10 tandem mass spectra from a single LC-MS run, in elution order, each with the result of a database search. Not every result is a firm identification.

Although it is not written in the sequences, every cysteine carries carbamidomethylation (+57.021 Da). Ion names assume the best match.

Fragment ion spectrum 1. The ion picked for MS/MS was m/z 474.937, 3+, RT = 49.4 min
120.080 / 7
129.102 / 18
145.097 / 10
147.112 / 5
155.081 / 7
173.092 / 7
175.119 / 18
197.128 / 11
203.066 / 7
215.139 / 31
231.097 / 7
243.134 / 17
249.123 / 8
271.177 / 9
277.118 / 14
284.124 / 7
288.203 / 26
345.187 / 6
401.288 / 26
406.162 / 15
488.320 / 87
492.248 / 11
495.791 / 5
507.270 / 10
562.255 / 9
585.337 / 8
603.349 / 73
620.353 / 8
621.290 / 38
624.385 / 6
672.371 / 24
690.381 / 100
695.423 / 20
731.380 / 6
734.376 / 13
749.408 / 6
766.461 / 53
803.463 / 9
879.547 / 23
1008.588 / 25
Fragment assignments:
| m/z | ion |
|---|---|
| 147.112 | y1 +K |
| 624.385 | y5 |
| 695.423 | y6 +A |
| 766.461 | y7 +A |
| 879.547 | y8 +I |
| 1008.588 | y9 +E |
| 173.092 | b2 +AT |
| 129.102 | y1-H2O |
| 495.791 | y9-H2O^2 |
| 155.081 | b2-H2O |
| 284.124 | b3-H2O |
| 145.097 | a2 |
Sequence: ATEIEIAANHILK 99%
Formula: C63H107N17O20
Monoisotopic mass: 1421.7878 Da
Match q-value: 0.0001
Organism: Staphylococcus aureus
Observed mass: 1421.789 Da
Order taken from the database: A1-T2, E3-I4, N9-L12

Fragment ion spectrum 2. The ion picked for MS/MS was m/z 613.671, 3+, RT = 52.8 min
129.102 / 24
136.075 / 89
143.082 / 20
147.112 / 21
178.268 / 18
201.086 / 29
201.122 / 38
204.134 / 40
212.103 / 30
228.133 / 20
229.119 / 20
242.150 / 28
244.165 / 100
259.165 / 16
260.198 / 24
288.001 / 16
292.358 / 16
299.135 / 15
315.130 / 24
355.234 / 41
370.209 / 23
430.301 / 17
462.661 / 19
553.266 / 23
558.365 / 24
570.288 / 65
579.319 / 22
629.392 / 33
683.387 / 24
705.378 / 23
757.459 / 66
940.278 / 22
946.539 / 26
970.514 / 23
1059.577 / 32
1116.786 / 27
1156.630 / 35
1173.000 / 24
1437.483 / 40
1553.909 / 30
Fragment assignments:
| m/z | ion |
|---|---|
| 147.112 | y1 +K |
| 204.134 | y2 +G |
| 558.365 | y5 +K[+42.0106]AI |
| 629.392 | y6 +A |
| 757.459 | y8 +GA |
| 1059.577 | y11 +NST |
| 1156.630 | y12 +P |
| 143.082 | b2 +AA |
| 570.288 | b6 |
| 129.102 | y1-H2O |
| 683.387 | y14-NH3^2 |
| 553.266 | b6-NH3 |
| 242.150 | int(AIG) |
| 299.135 | int(PNS) |
| 315.130 | int(AEN) |
| 355.234 | int(K[+42.0106]AI) |
| 370.209 | int(GAAK[+42.0106]) |
Sequence: AAAENIIPNSTGAAK[+42.0106]AIGK 90%
Formula: C79H135N23O27
Monoisotopic mass: 1837.9898 Da
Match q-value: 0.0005
Observed mass: 1837.991 Da
Order taken from the database: A3-I6, N9-T11, G12-A13, K15-I17

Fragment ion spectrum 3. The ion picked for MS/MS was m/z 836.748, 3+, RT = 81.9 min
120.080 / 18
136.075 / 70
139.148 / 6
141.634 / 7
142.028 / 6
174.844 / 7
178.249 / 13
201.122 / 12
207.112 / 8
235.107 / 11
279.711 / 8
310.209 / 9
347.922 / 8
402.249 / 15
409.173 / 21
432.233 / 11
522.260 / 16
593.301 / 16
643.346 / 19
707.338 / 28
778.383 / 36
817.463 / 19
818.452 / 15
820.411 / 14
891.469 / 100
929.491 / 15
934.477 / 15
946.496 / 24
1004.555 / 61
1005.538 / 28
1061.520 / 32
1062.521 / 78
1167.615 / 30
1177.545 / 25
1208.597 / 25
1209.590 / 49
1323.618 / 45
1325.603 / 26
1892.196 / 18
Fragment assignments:
| m/z | ion |
|---|---|
| 409.173 | y3 +M[+15.9949]DK |
| 522.260 | y4 +I |
| 707.338 | y6 +NA |
| 820.411 | y7 +L |
| 934.477 | y8 +N |
| 1062.521 | y10 +GA |
| 1177.545 | y11 +D |
| 593.301 | b5 |
| 778.383 | b8 +AGG |
| 891.469 | b9 +L |
| 1004.555 | b10 +L |
| 1167.615 | b11 +Y |
| 136.075 | imm Y |
Sequence: EIVHNAGGLLYYDGANLNAIM[+15.9949]DK isolated at M+1 99%
Formula: C110H171N29O36S
Monoisotopic mass: 2506.2162 Da
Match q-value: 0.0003
Organism: Staphylococcus aureus
Observed mass: 2507.222 Da (M+1 peak)
Order taken from the database: E1-N5, A6-G8, G14-A15, N18-A19, M21-K23

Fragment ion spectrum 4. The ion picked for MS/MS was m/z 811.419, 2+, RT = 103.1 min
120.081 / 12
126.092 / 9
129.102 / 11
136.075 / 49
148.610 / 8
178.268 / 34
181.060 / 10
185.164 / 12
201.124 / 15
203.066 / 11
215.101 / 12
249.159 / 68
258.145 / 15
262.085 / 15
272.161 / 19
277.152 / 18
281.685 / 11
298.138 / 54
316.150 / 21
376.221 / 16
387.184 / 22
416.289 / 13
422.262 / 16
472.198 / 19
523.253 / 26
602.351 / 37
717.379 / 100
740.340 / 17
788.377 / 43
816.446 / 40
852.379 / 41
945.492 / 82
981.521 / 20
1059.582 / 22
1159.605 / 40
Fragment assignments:
| m/z | ion |
|---|---|
| 416.289 | y3 +K[+42.0106]VK |
| 602.351 | y5 +GE |
| 717.379 | y6 +D |
| 816.446 | y7 +V |
| 945.492 | y8 +E |
| 1159.605 | y10 +TI |
| 203.066 | b2 +DS |
| 316.150 | b3 +I |
| 129.102 | y1-H2O |
| 298.138 | b3-H2O |
| 788.377 | b7-H2O |
| 201.124 | int(SI) |
| 215.101 | int(VD) |
| 120.081 | imm F |
| 126.092 | imm K(ac)-NH3 |
Sequence: DSIFTIEVDGEK[+42.0106]VK 85% / another sequence or form 15%
Formula: C72H116N16O26
Monoisotopic mass: 1620.8247 Da
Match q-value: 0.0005
Observed mass: 1620.823 Da
Order taken from the database: D1-S2, T5-I6, G10-E11, K12-K14

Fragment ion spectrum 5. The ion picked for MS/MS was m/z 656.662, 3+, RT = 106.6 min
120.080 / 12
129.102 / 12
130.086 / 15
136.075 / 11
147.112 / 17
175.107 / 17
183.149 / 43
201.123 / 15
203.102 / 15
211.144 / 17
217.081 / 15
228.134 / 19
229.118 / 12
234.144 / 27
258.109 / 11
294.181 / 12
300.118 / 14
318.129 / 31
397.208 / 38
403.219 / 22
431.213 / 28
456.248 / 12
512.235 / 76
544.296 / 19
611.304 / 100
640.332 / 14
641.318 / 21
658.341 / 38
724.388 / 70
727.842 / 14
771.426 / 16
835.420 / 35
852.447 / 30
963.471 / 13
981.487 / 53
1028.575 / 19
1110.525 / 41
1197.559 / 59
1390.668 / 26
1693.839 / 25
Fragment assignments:
| m/z | ion |
|---|---|
| 147.112 | y1 +K |
| 234.144 | y2 +S |
| 397.208 | y3 +Y |
| 512.235 | y4 +D |
| 611.304 | y5 +V |
| 724.388 | y6 +L |
| 852.447 | y7 +Q |
| 981.487 | y8 +E |
| 1110.525 | y9 +E |
| 1197.559 | y10 +S |
| 203.102 | b2 +TT |
| 318.129 | b3 +D |
| 431.213 | b4 +I |
| 544.296 | b5 +L |
| 658.341 | b6 +N |
| 771.426 | b7 +I |
| 129.102 | y1-H2O |
| 130.086 | y1-NH3 |
| 835.420 | y7-NH3 |
| 963.471 | y8-H2O |
| 300.118 | b3-H2O |
| 640.332 | b6-H2O |
| 641.318 | b6-NH3 |
| 175.107 | a2 |
| 403.219 | a4 |
| 201.123 | int(IS) |
| 217.081 | int(TD) |
| 228.134 | int(LN) |
| 229.118 | int(DI) |
| 258.109 | int(EQ) |
| 456.248 | int(DILN) |
| 136.075 | imm Y |
Sequence: TTDILNISEEQLVDYSK 90%
Formula: C85H138N20O33
Monoisotopic mass: 1966.9735 Da
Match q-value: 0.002
Observed mass: 1966.964 Da
Order taken from the database: none

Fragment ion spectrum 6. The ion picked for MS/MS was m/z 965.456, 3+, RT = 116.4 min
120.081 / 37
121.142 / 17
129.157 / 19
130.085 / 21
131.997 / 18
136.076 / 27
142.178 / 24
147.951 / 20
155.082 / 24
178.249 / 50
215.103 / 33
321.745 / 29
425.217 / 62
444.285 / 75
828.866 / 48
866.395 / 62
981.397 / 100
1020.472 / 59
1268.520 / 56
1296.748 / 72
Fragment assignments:
| m/z | ion |
|---|---|
| 425.217 | y3 +SYR |
| 981.397 | y7 |
| 828.866 | y14^2 |
| 215.103 | b2 +DV |
| 155.082 | int(PG) |
| 120.081 | imm F |
| 136.076 | imm Y |
Sequence: DVVATGVQNGVPTPGFSSSIN[+0.9840]YYDSYR 55% / another sequence or form 45%
Observed mass: 2893.346 Da

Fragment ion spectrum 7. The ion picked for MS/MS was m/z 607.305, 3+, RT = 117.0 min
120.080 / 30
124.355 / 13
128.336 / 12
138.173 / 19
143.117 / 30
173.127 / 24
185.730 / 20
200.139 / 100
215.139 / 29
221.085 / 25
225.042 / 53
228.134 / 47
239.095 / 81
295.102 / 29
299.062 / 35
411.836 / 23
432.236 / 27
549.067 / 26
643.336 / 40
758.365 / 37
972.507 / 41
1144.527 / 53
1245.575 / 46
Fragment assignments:
| m/z | ion |
|---|---|
| 643.336 | y4 |
| 758.365 | y5 +D |
| 972.507 | y7 +TL |
| 1144.527 | y9 +GD |
| 1245.575 | y10 +T |
| 228.134 | b2 +NL |
| 200.139 | a2 |
| 215.139 | int(TL) |
| 120.080 | imm F |
Sequence: NLISFTGDTLDHLW[+31.9898]R 35% / another sequence or form 65%
Observed mass: 1818.893 Da

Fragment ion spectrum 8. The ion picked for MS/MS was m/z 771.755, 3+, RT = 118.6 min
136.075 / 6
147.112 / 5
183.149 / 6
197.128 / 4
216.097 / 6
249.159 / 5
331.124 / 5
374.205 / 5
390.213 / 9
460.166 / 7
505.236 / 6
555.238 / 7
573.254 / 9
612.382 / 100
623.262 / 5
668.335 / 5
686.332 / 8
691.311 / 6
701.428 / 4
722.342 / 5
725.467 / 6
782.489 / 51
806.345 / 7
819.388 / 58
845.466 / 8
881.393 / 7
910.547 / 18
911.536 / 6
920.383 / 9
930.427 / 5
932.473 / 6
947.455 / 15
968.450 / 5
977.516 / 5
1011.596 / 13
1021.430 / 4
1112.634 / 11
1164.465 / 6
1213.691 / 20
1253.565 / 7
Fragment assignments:
| m/z | ion |
|---|---|
| 612.382 | y5 |
| 725.467 | y6 +I |
| 782.489 | y7 +G |
| 910.547 | y8 +Q |
| 1011.596 | y9 +T |
| 1112.634 | y10 +T |
| 1213.691 | y11 +T |
| 216.097 | b2 +TN |
| 331.124 | b3 +D |
| 460.166 | b4 +E |
| 573.254 | b5 +L |
| 686.332 | b6 +I |
| 555.238 | b5-H2O |
Sequence: TNDELIAQTLTTTQGIPINIR isolated at M+1 99%
Formula: C99H170N28O35
Monoisotopic mass: 2311.2383 Da
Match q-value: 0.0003
Organism: Staphylococcus aureus
Observed mass: 2312.243 Da (M+1 peak)
Order taken from the database: T1-N2, A7-L10, P17-R21

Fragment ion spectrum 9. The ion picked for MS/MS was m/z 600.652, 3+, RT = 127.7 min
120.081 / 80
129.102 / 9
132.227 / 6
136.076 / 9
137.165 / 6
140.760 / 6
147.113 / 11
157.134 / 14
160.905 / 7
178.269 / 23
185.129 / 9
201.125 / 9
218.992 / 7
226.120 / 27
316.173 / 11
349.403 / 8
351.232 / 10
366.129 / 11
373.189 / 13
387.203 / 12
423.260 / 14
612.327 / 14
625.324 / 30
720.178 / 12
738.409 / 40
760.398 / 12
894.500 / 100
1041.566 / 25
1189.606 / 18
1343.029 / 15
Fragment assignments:
| m/z | ion |
|---|---|
| 147.113 | y1 +K |
| 423.260 | y3 +YL |
| 625.324 | y5 +SD |
| 738.409 | y6 +I |
| 894.500 | y8 +GV |
| 1041.566 | y9 +F |
| 185.129 | b2 +LA |
| 316.173 | b3 +M |
| 387.203 | b4 +A |
| 612.327 | b6 +PQ |
| 129.102 | y1-H2O |
| 157.134 | a2 |
| 201.125 | int(IS) |
| 226.120 | int(PQ) |
| 366.129 | int(SDY) |
| 373.189 | int(PQF) |
| 120.081 | imm F |
| 136.076 | imm Y |
Sequence: LAMAPQFFGVISDYLK 99%
Formula: C86H130N18O22S
Monoisotopic mass: 1798.9328 Da
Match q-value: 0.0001
Observed mass: 1798.934 Da
Order taken from the database: L1-A2, P5-Q6, G9-V10, S12-D13, Y14-L15

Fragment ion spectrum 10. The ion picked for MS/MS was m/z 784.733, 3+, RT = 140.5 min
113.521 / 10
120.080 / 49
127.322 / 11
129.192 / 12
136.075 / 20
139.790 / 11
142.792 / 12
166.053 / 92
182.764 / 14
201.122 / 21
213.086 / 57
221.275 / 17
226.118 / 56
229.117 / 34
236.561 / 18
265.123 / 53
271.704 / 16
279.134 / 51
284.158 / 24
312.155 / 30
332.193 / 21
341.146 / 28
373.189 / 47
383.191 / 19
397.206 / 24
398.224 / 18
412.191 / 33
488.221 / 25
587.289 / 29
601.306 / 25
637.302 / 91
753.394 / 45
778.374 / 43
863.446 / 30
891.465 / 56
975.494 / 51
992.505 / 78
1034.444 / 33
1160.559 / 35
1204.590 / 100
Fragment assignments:
| m/z | ion |
|---|---|
| 166.053 | y1 +M[+15.9949] |
| 265.123 | y2 +V |
| 412.191 | y3 +F |
| 637.302 | y5 +PQ |
| 778.374 | b7 |
| 891.465 | b8 +L |
| 992.505 | b9 +T |
| 1204.590 | b11 +PD |
| 201.122 | y2-CH4SO |
| 213.086 | int(PD) |
| 226.118 | int(PQ) |
| 229.117 | int(ID) |
| 312.155 | int(PDV) |
| 341.146 | int(DPQ) |
| 373.189 | int(PQF) |
| 383.191 | int(PDVA) |
| 397.206 | int(PLAD) |
| 120.080 | imm F |
| 136.075 | imm Y |
Sequence: YPLADFALTPDVAIIDPQFVM[+15.9949] 90%
Formula: C111H166N22O32S
Monoisotopic mass: 2351.1759 Da
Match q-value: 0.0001
Observed mass: 2351.177 Da
Order taken from the database: Y1-A7, P10-D11, V12-D16, P17-Q18

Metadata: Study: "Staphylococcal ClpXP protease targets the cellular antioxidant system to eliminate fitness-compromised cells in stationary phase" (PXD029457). The sample is from Staphylococcus aureus. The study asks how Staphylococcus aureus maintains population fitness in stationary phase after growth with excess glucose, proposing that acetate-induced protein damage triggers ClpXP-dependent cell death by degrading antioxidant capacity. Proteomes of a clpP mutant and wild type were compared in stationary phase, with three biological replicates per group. The digesting enzyme was trypsin. Instrument used: Orbitrap Fusion Lumos.